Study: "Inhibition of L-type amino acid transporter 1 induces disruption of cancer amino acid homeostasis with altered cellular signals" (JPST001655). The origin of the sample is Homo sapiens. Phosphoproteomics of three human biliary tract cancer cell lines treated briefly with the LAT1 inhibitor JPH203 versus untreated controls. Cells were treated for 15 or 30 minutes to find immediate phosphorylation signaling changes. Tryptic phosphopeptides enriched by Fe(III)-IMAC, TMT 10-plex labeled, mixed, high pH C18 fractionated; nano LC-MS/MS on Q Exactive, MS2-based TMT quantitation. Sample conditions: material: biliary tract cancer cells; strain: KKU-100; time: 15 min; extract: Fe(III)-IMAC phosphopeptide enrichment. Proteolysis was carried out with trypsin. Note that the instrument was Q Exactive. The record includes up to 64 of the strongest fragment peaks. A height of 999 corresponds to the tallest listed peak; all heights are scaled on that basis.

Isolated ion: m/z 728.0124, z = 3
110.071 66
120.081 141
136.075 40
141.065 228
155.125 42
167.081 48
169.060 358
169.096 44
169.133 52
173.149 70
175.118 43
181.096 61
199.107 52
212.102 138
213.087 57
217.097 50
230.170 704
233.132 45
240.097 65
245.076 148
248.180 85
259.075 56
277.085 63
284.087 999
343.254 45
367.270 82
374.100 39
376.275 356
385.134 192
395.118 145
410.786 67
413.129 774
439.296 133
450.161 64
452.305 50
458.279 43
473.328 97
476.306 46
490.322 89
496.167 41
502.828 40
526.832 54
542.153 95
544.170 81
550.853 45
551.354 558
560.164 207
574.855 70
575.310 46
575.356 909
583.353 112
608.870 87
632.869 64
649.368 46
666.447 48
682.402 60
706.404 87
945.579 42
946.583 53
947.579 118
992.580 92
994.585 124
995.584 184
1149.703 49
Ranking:
1. (+42.01)-S(+79.97)GDEM(+15.99)IFDPTMSK(+229.16)K(+229.16), 0.99
Molecular formula: C85[13C]8H151N18[15N]2O33PS2; Calculated monoisotopic mass: 2181.0141 Da; Error: +0.6 ppm; Explained intensity: 58%; Backbone bonds with an ion: 8 of 13; Protein: Eukaryotic translation initiation factor 2 subunit 2 (EIF2S2, P20042); Protein positions: 2-15; Taxon: Homo sapiens
Assigned peaks:
110.071 66 none
120.081 141 F immonium
136.075 40 none
141.065 228 none
155.125 42 none
167.081 48 none
169.060 358 b2-H3PO4
169.096 44 none
169.133 52 none
173.149 70 none
175.118 43 none
181.096 61 PT-H2O internal
199.107 52 PT internal
212.102 138 none
213.087 57 DP internal
217.097 50 none
230.170 704 cleaved tag
233.132 45 none
240.097 65 none
245.076 148 DE internal
248.180 85 none
259.075 56 EM(+15.99)-H2O internal
277.085 63 EM(+15.99) internal
284.087 999 b3-H3PO4
343.254 45 none
367.270 82 y2^2
374.100 39 none
376.275 356 y1
385.134 192 none
395.118 145 none
410.786 67 y3^2
413.129 774 b4-H3PO4
439.296 133 none
450.161 64 none
452.305 50 none
458.279 43 none
473.328 97 none
476.306 46 y4^2
490.322 89 none
496.167 41 none
502.828 40 none
526.832 54 y5^2
542.153 95 none
544.170 81 none
550.853 45 none
551.354 558 none
560.164 207 b5-H3PO4
574.855 70 none
575.310 46 none
575.356 909 y6^2
583.353 112 none
608.870 87 none
632.869 64 y7^2
649.368 46 none
666.447 48 none
682.402 60 none
706.404 87 y8^2
945.579 42 none
946.583 53 none
947.579 118 none
992.580 92 none
994.585 124 none
995.584 184 none
1149.703 49 y6